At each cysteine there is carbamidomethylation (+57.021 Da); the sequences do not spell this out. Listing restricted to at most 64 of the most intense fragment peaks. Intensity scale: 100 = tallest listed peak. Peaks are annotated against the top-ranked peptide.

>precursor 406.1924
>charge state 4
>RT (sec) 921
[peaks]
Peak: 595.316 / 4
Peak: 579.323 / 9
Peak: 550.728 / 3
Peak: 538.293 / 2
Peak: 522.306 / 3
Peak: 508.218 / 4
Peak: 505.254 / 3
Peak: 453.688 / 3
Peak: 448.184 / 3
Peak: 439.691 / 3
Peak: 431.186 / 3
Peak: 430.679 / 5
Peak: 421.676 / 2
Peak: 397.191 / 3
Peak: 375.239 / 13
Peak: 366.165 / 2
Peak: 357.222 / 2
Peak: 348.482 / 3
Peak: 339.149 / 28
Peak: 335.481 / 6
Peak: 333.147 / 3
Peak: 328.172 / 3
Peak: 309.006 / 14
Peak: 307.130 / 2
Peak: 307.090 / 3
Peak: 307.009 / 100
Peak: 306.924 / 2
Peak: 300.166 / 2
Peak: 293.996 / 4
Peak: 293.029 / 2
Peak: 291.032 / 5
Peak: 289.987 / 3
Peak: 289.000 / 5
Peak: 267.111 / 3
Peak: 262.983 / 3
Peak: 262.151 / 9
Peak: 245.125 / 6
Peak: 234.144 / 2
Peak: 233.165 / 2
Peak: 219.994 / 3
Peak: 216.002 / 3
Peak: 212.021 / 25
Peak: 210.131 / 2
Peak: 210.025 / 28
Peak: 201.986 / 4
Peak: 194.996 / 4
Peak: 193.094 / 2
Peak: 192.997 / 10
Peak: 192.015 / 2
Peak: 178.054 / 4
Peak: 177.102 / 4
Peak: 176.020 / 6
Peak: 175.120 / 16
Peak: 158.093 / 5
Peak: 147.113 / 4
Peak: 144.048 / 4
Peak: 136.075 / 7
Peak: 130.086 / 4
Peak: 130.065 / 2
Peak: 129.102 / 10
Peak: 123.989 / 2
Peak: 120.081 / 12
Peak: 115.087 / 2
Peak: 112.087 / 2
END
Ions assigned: immonium R-NH3 = 112.087 | immonium F = 120.081 | y_1-NH3 = 158.093 | y_1 = 175.120 | y_2-NH3 = 245.125 | y_2 = 262.151 | b_2 = 267.111 | b_8+++ = 348.482 | y_3-H2O = 357.222 | y_3 = 375.239 | b_7++ = 453.688 | y_4 = 522.306 | b_9++ = 550.728 | y_5 = 579.323
Interpretation: HEERQD(-18.01)EHGFISR
Chance of being right: 40%
Competing matches: HEE(-18.01)RQDEHGFISR [20%]; HEERQDE(-18.01)HGFISR [20%]; HE(-18.01)ERQDEHGFISR [5%]
From protein: Alpha-crystallin B chain (Cryab, P23927) | Residues: 104-116 | Neutral mass: 1620.740 Da

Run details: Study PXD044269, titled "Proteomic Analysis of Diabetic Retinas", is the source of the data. Species of origin: Mus musculus. The study asks how diabetes changes the retinal proteome and O-glycoproteome in mice. Retinas from streptozotocin-induced diabetic and vehicle-treated control mice were taken 12 weeks after injection and analysed by global GeLC-MS/MS proteomics, with a separate O-glycan enriched workflow. Protease used: trypsin. MS instrument: LTQ Orbitrap Velos | fragmentation: HCD.